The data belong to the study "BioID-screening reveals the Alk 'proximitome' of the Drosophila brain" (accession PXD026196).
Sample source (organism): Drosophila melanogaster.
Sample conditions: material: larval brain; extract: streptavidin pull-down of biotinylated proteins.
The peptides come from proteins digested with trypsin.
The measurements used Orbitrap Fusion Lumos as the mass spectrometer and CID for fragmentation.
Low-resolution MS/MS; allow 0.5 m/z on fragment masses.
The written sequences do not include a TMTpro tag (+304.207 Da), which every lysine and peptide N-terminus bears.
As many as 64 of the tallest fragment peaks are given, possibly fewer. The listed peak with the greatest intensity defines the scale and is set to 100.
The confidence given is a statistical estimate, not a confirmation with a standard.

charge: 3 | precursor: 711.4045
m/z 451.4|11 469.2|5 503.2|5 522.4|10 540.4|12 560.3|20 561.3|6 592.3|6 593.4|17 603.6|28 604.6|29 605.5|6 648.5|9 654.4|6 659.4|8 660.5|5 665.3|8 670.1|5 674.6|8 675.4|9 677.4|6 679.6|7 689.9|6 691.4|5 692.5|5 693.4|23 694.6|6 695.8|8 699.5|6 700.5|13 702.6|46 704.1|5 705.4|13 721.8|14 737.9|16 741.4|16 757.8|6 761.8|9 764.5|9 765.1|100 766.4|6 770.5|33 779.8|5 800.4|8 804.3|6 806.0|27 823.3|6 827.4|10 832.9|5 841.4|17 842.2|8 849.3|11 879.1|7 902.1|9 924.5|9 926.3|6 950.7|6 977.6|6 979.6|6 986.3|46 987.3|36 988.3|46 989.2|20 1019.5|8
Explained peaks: y1 +K = 451.4, y2 +A = 522.4, y3 +A = 593.4, y6 +SED = 924.5, y11++ = 879.1, b5++ = 540.4, b7++ +ES = 648.5, b9++ +ED = 770.5, b10++ +A = 806.0, b11++ +A = 841.4, parent-H2O+++ = 705.4
Assignment: AKEAAESEDAAK (confidence 99%)
Chemical formula: C73[13C]21H157N17[15N]6O31 | Matched intensity: 19% | Backbone bonds with an ion: 7 of 11 | From protein: Large ribosomal subunit protein eL13 (RpL13, P41126) | Location: 199-210 | Protein's organism: Drosophila melanogaster | Precursor neutral mass: 2131.192 Da